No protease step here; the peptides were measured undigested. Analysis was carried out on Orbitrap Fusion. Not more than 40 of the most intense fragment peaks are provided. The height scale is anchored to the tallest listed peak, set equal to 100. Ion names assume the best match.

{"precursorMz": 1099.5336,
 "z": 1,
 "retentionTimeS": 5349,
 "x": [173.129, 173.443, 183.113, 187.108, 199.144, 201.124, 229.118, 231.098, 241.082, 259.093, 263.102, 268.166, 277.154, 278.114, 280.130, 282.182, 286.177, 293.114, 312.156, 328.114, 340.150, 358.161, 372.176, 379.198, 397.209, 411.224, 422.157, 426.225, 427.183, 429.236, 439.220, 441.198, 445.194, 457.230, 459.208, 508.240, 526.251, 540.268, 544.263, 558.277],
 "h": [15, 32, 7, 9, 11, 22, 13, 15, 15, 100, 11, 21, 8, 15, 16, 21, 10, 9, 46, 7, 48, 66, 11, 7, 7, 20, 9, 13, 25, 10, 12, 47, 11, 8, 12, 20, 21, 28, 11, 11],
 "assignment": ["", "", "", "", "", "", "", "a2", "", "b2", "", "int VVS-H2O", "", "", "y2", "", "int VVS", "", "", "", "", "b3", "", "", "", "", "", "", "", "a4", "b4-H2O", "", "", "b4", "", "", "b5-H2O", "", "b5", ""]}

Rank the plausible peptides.
EEVVSLYNF
Match confidence: confident
Next best: none